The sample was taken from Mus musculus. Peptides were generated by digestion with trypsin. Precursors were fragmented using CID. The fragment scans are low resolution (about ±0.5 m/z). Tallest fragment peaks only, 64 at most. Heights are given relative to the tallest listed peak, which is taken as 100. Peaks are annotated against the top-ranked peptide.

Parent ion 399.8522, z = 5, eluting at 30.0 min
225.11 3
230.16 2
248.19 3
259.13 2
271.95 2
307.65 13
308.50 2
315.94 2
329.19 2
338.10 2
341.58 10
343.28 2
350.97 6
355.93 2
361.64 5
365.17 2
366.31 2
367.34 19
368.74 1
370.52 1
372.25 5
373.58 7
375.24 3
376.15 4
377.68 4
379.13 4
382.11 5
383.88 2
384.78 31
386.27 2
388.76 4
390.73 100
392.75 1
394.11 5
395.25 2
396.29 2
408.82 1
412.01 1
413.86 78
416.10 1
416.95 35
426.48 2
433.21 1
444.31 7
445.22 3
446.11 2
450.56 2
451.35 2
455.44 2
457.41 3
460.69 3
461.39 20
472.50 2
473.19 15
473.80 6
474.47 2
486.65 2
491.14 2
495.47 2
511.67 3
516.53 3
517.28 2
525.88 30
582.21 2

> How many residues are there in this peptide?
Length: 11 residues.

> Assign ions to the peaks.
367.34	y2++ +K[TMT6plex]K[TMT6plex]
416.95	y3++ +V
390.73	y6+++ +SHI
461.39	y8+++ +PD
307.65	b3++ +[TMT6plex]-LRD
413.86	b5++ +PD
525.88	b7++ +SH

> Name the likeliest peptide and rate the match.
[TMT6plex]-LRDPDSHIVK[TMT6plex]K[TMT6plex]
Estimated confidence: very strong

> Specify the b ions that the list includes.
b3, b5 and b7.

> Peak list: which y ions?
y2, y3, y6 and y8.